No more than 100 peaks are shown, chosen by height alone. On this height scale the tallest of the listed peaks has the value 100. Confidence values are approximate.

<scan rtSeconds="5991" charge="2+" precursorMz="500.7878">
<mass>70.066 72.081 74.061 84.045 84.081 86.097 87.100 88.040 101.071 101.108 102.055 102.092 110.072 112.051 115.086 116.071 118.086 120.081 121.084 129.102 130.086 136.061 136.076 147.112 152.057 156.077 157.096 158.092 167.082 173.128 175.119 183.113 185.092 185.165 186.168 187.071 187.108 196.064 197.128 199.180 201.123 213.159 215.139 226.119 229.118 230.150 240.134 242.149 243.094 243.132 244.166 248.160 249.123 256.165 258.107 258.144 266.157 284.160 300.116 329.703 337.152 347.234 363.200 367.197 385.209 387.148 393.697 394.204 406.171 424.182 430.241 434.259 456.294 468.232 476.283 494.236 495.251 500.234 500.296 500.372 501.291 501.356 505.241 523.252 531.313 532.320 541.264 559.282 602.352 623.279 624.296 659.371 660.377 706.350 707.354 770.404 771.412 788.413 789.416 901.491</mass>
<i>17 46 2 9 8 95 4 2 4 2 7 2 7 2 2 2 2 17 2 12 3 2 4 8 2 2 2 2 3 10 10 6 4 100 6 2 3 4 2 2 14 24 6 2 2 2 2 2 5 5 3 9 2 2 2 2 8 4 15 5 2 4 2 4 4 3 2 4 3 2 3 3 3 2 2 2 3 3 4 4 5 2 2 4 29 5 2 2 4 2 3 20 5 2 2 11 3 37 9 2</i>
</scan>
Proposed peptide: VIEGAPSVTK
Conf.: 99%
Modified residues: none | Chemical formula: C44H77N11O15 | Precursor mass error: +1.0 ppm | Matched intensity: 75% | Bonds covered: 8 of 9 | Source protein: Periostin (postnb, A0A0R4IS83) | Neutral mass: 999.561 Da | Order not shown by the fragments: S7-V8
Peak identities: 70.066 imm. P | 72.081 imm. V | 74.061 imm. T | 84.045 imm. E-H2O | 84.081 imm. K-NH3 | 86.097 imm. L/I | 87.100 imm. L/I+i | 101.108 imm. K | 102.055 imm. E | 129.102 y(1)-H2O | 130.086 y(1)-NH3 | 147.112 y(1) | 157.096 PS-CO internal | 167.082 PS-H2O internal | 173.128 VT-CO internal | 183.113 VT-H2O internal | 185.092 PS internal | 185.165 a(2) | 186.168 a(2)+i | 187.071 EG internal | 187.108 SV internal | 201.123 VT internal | 213.159 b(2) | 215.139 IE-CO internal | 226.119 GAP internal | 230.150 y(2)-H2O | 243.132 IE internal | 248.160 y(2) | 258.107 EGA internal | 266.157 y(5)^2 | 284.160 PSV internal | 385.209 PSVT internal | 434.259 y(4) | 531.313 y(5) | 532.320 y(5)+i | 602.352 y(6) | 659.371 y(7) | 660.377 y(7)+i | 770.404 y(8)-H2O | 771.412 y(8)-H2O+i | 788.413 y(8) | 789.416 y(8)+i | 901.491 y(9)

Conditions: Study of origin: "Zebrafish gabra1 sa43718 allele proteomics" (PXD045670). The sample was taken from Danio rerio. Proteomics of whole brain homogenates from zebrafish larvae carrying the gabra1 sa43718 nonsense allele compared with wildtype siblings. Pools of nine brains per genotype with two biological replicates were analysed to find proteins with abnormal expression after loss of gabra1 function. Conditions of this sample: material: whole brain homogenate. Protease used: trypsin. The instrument in this experiment was Q Exactive.